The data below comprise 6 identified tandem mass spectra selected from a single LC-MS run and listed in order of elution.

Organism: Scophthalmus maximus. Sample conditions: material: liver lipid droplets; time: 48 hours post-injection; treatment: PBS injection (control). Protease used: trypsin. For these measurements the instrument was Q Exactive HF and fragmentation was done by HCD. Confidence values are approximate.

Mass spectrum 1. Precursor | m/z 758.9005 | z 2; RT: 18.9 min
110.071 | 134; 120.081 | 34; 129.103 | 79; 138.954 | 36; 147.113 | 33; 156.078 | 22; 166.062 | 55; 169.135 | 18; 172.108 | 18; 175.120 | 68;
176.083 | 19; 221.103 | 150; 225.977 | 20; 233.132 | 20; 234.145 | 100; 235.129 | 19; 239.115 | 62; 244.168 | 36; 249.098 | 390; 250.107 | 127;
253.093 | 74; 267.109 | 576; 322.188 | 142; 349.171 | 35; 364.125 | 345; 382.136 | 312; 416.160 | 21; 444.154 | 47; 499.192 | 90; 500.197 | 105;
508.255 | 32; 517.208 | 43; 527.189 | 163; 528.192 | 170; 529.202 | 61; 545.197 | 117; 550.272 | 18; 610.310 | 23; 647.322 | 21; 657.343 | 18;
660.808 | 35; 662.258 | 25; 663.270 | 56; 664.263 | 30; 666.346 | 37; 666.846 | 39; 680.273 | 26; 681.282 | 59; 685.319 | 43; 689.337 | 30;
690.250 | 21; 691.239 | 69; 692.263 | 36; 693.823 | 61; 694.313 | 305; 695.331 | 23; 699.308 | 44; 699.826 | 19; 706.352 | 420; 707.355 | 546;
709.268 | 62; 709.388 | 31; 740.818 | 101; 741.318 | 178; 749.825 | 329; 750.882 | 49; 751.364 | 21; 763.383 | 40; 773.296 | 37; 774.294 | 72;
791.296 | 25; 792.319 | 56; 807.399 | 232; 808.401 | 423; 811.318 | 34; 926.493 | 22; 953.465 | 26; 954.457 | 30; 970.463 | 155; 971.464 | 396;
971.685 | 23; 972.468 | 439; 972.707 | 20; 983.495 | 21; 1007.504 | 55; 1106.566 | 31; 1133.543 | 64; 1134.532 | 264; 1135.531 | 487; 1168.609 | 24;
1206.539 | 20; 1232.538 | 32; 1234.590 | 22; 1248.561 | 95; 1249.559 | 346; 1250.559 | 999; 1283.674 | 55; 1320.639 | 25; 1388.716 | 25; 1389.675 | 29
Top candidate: KGPGAVSVTELEDSK
Conf.: probable, 90%
PTMs: none | Bonds covered: 8 of 14 | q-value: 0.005 | Order taken from the database: P3-A5, S7-E10, L11-E12
Peak assignments: y1-H2O = 129.103 | y1 = 147.113 | y2 = 234.145 | b4-H2O = 322.188 | y3 = 349.171 | y13-H2O++ = 657.343 | y13++ = 666.346 | y13++ isotope = 666.846 | b10 = 926.493 | y9 = 1007.504 | y10 = 1106.566 | b12 = 1168.609 | y14 = 1388.716
Likely also present: EHDYYTPTGEFR, charge 2, m/z 757.83; its peaks: y1 = 175.120 | b2 = 267.109 | b3 = 382.136 | y4 = 508.255 | b4 = 545.197 | y6 = 706.352 | y7 = 807.399 | y8 = 970.463 | y10 = 1248.561

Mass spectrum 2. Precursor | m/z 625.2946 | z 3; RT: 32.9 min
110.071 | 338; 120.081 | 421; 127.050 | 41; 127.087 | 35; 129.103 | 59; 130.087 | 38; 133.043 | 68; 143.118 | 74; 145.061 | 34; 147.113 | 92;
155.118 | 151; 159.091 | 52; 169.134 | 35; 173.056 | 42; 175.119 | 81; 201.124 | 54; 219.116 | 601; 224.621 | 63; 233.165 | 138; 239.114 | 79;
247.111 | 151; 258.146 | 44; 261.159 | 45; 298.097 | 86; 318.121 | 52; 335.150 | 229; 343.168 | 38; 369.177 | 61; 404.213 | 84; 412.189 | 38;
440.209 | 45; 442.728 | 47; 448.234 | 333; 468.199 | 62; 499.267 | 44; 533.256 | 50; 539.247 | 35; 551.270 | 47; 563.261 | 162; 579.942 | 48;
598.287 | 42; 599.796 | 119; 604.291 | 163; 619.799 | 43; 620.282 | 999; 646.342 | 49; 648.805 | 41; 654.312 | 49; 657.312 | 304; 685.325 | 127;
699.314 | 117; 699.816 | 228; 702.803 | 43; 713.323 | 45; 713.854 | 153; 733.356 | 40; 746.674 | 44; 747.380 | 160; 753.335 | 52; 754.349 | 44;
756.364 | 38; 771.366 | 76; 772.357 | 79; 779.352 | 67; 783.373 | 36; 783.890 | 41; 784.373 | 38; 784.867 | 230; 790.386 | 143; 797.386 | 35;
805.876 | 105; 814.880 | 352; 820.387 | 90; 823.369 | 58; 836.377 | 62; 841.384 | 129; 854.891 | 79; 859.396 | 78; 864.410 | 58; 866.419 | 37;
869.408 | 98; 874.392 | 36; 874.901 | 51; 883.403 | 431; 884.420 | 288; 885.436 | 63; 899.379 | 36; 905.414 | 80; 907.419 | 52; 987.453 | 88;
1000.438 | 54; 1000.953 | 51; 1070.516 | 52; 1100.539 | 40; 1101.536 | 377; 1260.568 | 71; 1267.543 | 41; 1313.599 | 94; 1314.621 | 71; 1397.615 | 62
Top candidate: M[Oxidation]VSDINGAWHTLEGAEK
Conf.: secure, 99%
PTMs: oxidation on M1 | Bonds covered: 9 of 16 | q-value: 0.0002 | Order taken from the database: M1-V2, S3-N6, G7-A8, G14-E16
Peak assignments: immonium H = 110.071 | y1-H2O = 129.103 | y1-NH3 = 130.087 | y1 = 147.113 | immonium W = 159.091 | a2 = 219.116 | b2 = 247.111 | y2-H2O = 258.146 | y4 = 404.213 | y8++ = 442.728 | y5 = 533.256 | y11++ = 599.796 | y6 = 646.342 | y7 = 747.380 | y15-NH3++ = 805.876 | y9 = 1070.516

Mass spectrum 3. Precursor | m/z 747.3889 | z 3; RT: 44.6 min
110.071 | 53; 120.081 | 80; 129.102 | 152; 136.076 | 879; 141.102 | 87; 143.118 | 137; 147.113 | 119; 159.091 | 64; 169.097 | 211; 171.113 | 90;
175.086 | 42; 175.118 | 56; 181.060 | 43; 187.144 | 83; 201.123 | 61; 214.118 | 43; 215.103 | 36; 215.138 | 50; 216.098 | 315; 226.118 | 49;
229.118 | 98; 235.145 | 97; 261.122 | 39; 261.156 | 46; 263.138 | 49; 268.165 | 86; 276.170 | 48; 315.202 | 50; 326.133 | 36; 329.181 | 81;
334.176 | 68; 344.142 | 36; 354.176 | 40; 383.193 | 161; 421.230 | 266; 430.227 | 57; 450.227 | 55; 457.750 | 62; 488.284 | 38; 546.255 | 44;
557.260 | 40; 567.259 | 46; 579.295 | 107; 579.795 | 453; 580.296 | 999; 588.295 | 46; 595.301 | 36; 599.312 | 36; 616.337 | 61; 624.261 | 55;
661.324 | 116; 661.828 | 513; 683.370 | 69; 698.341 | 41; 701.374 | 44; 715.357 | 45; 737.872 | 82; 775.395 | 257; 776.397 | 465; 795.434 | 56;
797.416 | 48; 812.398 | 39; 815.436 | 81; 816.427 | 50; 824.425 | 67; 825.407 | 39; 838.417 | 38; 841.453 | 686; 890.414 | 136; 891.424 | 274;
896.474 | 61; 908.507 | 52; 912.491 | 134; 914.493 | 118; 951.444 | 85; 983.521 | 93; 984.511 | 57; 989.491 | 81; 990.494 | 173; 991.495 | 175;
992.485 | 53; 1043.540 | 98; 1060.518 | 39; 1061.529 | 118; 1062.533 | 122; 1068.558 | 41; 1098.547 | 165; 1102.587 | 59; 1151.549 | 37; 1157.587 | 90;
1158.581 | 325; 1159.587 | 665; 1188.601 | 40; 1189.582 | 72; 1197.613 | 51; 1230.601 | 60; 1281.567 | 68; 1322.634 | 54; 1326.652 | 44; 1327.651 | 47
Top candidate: SQLTGTINVEVDAAPQQNLNK
Conf.: secure, 99%
PTMs: none | Bonds covered: 16 of 20 | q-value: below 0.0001 | Order taken from the database: S1-Q2, G5-T6, P15-Q16, N18-L19
Peak assignments: y1-H2O = 129.102 | y1 = 147.113 | b2 = 216.098 | y2 = 261.156 | int EVD-H2O = 326.133 | b3 = 329.181 | int EVD = 344.142 | int PQQ = 354.176 | y7++ = 421.230 | b4 = 430.227 | y4 = 488.284 | b6 = 588.295 | y11++ = 599.312 | y5 = 616.337 | b7-H2O = 683.370 | b7 = 701.374 | b8-H2O = 797.416 | b8 = 815.436 | y7-NH3 = 824.425 | y7 = 841.453 | b9-H2O = 896.474 | y8 = 912.491 | b9 = 914.493 | y9 = 983.521 | b10 = 1043.540 | y20-NH3++ = 1068.558 | y10 = 1098.547 | y11 = 1197.613 | y12 = 1326.652 | y12 isotope = 1327.651

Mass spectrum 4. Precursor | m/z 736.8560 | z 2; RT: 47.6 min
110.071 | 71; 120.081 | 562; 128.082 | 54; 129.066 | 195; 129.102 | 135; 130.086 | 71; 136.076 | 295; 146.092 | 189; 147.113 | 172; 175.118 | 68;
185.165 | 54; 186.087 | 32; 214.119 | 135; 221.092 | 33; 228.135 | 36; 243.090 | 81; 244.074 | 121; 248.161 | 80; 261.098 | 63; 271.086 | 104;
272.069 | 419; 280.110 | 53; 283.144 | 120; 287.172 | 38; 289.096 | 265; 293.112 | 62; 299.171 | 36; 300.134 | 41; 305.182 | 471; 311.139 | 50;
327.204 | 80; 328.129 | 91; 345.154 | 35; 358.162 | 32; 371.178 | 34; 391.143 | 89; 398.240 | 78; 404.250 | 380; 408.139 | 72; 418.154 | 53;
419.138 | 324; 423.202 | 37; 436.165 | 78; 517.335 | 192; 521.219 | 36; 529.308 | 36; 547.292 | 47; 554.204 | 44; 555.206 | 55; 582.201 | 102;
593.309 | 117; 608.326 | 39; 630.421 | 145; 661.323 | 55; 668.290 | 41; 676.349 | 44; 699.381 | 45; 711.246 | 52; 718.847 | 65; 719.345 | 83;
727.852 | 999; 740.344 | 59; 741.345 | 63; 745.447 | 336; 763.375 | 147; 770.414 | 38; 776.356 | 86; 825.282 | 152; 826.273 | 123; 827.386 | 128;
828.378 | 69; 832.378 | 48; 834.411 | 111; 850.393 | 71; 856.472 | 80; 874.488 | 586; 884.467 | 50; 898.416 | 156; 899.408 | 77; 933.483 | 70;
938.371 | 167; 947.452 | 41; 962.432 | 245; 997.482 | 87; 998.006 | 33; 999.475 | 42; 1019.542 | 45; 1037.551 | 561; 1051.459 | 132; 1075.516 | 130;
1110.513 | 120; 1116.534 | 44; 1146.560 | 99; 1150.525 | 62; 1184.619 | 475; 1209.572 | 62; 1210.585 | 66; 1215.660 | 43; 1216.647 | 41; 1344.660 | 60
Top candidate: QC[Carbamidomethyl]FYEDIIVGTK
Conf.: secure, 99%
PTMs: carbamidomethylation on C2 | Bonds covered: 11 of 11 | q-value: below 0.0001 | Order taken from the database: none
Peak assignments: immonium F = 120.081 | y1-H2O = 129.102 | y1-NH3 = 130.086 | immonium Y = 136.076 | y1 = 147.113 | y2 = 248.161 | a2 = 261.098 | b2-H2O = 271.086 | b2-NH3 = 272.069 | int FY-CO = 283.144 | y3-H2O = 287.172 | b2 = 289.096 | int YE = 293.112 | y3 = 305.182 | int FY = 311.139 | int EDI = 358.162 | y4 = 404.250 | int YED = 408.139 | b3-H2O = 418.154 | b3-NH3 = 419.138 | b3 = 436.165 | y5 = 517.335 | int FYED = 555.206 | b4-NH3 = 582.201 | y6 = 630.421 | b5-NH3 = 711.246 | parent-H2O++ = 727.852 | y7 = 745.447 | b6-H2O = 825.282 | b6-NH3 = 826.273 | y8-H2O = 856.472 | y8 = 874.488 | b7-H2O = 938.371 | y9-H2O = 1019.542 | y9 = 1037.551 | b8-H2O = 1051.459 | b9-H2O = 1150.525 | y10 = 1184.619 | y11 = 1344.660
Likely also present: YGVQVTDSPYVVASM[Oxidation]GIM[Oxidation]TR, charge 3, m/z 736.02; its peaks: y1 = 175.118 | b2 = 221.092 | y3 = 423.202 | b5 = 547.292 | y5 = 593.309 | y6 = 740.344 | b8 = 850.393 | y8 = 898.416 | b9 = 947.452 | y9 = 997.482 | b10 = 1110.513 | b11 = 1209.572

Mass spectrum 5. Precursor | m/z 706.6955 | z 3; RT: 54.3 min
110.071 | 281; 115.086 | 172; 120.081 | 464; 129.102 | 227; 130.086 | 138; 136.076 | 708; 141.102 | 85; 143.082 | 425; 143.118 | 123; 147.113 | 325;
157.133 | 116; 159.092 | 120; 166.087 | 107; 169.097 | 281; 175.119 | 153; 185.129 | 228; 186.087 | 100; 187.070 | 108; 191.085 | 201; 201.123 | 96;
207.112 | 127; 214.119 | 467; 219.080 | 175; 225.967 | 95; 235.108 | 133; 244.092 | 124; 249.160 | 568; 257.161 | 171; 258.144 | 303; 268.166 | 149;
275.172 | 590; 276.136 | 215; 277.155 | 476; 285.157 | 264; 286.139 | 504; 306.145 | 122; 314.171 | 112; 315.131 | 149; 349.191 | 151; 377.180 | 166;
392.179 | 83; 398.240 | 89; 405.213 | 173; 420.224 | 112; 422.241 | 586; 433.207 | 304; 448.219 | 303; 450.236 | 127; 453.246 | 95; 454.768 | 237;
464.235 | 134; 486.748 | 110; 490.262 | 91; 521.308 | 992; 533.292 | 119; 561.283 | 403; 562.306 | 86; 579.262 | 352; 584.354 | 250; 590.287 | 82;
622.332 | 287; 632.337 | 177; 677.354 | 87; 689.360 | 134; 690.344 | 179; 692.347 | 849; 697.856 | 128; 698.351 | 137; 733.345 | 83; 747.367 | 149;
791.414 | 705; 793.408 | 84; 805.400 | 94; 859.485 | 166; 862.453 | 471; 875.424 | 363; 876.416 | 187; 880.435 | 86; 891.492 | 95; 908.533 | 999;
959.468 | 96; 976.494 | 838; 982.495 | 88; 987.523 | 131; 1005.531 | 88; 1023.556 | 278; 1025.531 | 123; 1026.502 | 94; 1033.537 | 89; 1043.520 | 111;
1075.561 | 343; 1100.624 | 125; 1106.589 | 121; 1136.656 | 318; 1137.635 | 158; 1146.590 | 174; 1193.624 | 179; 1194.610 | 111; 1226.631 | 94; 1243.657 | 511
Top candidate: AAAYALADQPAVNAVIDDTTK
Conf.: secure, 99%
PTMs: none | Bonds covered: 16 of 20 | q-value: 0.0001 | Order taken from the database: L6-A7, D18-T20
Peak assignments: a2 = 115.086 | y1-H2O = 129.102 | y1-NH3 = 130.086 | immonium Y = 136.076 | b2 = 143.082 | y1 = 147.113 | b3 = 214.119 | int PAV = 268.166 | int AVN = 285.157 | int AAY = 306.145 | int ADQ = 315.131 | b4 = 377.180 | int NAVI = 398.240 | a5 = 420.224 | b5 = 448.219 | int PAVNA = 453.246 | y4 = 464.235 | y5 = 579.262 | y12++ = 622.332 | b7 = 632.337 | y13-H2O++ = 677.354 | y6 = 692.347 | b8 = 747.367 | y7 = 791.414 | y8 = 862.453 | b9 = 875.424 | y9-NH3 = 959.468 | y9 = 976.494 | b11 = 1043.520 | y10 = 1075.561 | y11 = 1146.590 | y12-NH3 = 1226.631 | y12 = 1243.657

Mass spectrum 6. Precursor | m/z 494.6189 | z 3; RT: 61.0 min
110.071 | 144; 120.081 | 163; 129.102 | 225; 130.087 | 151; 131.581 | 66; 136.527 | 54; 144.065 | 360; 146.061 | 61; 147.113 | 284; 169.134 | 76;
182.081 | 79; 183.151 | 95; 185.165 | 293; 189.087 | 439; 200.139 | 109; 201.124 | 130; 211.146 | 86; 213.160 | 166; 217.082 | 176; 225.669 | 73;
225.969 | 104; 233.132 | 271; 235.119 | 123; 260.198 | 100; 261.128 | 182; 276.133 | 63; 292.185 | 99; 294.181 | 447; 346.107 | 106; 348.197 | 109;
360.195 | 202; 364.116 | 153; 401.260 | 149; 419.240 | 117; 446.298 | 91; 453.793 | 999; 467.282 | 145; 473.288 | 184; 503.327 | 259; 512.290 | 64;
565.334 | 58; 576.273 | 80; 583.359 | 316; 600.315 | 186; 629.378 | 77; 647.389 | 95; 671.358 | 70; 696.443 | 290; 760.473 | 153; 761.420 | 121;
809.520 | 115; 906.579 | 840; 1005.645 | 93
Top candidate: DTM[Oxidation]IVPLLHSVLK
Conf.: secure, 99%
PTMs: oxidation on M3 | Bonds covered: 10 of 12 | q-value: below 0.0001 | Order taken from the database: D1-T2, S10-V11
Peak assignments: immonium H = 110.071 | y1-H2O = 129.102 | y1-NH3 = 130.087 | y1 = 147.113 | int PL-CO = 183.151 | int IV-CO = 185.165 | a2 = 189.087 | int PL = 211.146 | int IV = 213.160 | b2 = 217.082 | int M[Oxidation]I-CO = 233.132 | y2 = 260.198 | int M[Oxidation]I = 261.128 | y5++ = 292.185 | b3-H2O = 346.107 | int M[Oxidation]IV = 360.195 | b3 = 364.116 | y4 = 446.298 | y8++ = 453.793 | parent-CH4SO+++ = 473.288 | y9++ = 503.327 | b5 = 576.273 | y5 = 583.359 | int PLLHSV = 647.389 | y6 = 696.443 | y7 = 809.520 | y8 = 906.579 | y9 = 1005.645